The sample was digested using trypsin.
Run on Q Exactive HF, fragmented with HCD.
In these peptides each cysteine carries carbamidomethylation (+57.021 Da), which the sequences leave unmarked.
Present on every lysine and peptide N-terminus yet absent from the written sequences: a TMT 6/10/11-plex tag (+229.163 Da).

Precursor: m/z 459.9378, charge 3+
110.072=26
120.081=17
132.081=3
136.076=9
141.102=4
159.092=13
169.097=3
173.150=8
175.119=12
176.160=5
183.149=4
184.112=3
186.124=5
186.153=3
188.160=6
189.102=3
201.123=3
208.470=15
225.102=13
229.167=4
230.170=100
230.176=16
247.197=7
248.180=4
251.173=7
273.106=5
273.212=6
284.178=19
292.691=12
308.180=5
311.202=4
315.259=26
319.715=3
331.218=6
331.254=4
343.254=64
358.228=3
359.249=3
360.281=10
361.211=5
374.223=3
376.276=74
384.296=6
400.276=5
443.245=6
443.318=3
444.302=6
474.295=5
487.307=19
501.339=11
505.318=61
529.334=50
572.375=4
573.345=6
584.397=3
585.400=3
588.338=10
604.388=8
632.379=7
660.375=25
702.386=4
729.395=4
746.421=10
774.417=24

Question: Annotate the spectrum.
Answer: {"y1 +K": 376.276, "y2 +E": 505.318, "y3 +V": 604.388, "b1 +L": 343.254, "b2 +W": 529.334, "b3 +M": 660.375, "b4 +N": 774.417, "y1-NH3": 359.249, "y2-H2O": 487.307, "a1": 315.259, "a2": 501.339, "a3": 632.379, "a4": 746.421, "W immonium": 159.092, "whole tag": 230.170}

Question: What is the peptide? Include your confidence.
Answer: LWMNVEK, probability 98%

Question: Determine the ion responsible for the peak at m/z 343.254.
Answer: The ion observed at m/z 343.254 is b1. It represents the first residue (L), charge 1+.

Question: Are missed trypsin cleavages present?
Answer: None were missed.

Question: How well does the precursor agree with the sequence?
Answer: Calculated m/z: 459.9370; error: +1.7 ppm.

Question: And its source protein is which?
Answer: CUB domain-containing protein 1 (CDCP1, Q9H5V8), residues 407 to 413.